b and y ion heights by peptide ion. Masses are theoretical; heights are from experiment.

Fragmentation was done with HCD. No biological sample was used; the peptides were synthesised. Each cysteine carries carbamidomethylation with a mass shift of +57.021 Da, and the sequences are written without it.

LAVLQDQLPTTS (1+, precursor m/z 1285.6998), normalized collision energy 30
185.128	30	b_2
207.098	5	y_2
284.197	99	b_3
397.281	44	b_4
405.198	96	y_4
518.282	27	y_5
525.340	55	b_5
640.366	78	b_6
646.341	8	y_6
768.425	100	b_7
881.509	68	b_8

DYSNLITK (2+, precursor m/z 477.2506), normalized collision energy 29
147.113	12	y_1
248.160	22	y_2
279.098	12	b_2
361.245	11	y_3
419.737	4	y_7²⁺
474.329	6	y_4
588.372	11	y_5
593.257	4	b_5
675.404	100	y_6

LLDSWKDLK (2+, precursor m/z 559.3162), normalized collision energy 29
147.113	18	y_1
227.175	25	b_2
260.197	68	y_2
342.202	8	b_3
375.224	6	y_3
388.719	4	y_6²⁺
429.234	2	b_4
446.232	15	y_7²⁺
502.774	25	y_8²⁺
615.314	2	b_5
689.398	8	y_5
743.409	2	b_6
776.430	22	y_6
858.436	53	b_7
891.457	100	y_7
971.520	5	b_8
1004.541	15	y_8

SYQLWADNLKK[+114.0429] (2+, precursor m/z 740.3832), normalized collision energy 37
251.103	59	b_2
261.156	49	y_1
379.161	83	b_3
389.251	100	y_2
492.245	12	b_4
502.335	23	y_3
616.378	23	y_4
678.325	6	b_5
731.405	31	y_5
802.442	51	y_6
988.521	51	y_7
1091.516	4	b_9
1101.605	18	y_8
1219.611	4	b_10

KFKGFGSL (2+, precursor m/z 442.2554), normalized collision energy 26
132.102	34	y_1
219.134	27	y_2
231.147	5	b_4²⁺
276.171	7	b_2
333.192	4	b_6²⁺
376.708	11	b_7²⁺
404.266	7	b_3
480.245	10	y_5
608.340	34	y_6
665.377	15	b_6
752.409	30	b_7
755.409	100	y_7

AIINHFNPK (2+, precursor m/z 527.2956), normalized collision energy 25
147.113	16	y_1
185.128	42	b_2
244.166	42	y_2
298.213	9	b_3
321.672	6	y_5²⁺
358.208	14	y_3
378.693	18	y_6²⁺
435.235	100	y_7²⁺
491.777	19	y_8²⁺
505.277	19	y_4
549.314	10	b_5
642.336	24	y_5
696.383	9	b_6
756.379	50	y_6
810.426	32	b_7
869.463	73	y_7

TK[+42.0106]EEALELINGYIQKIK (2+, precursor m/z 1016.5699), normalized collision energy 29
147.113	7	y_1
260.197	12	y_2
272.160	100	b_2
388.292	10	y_3
401.203	57	b_3
516.350	30	y_4
530.246	13	b_4
601.283	35	b_5
714.367	32	b_6
843.409	36	b_7
849.519	28	y_7
880.993	10	y_15²⁺
956.494	33	b_8
963.562	78	y_8
1076.646	50	y_9
1189.730	34	y_10
1318.773	63	y_11
1431.857	33	y_12
1502.894	35	y_13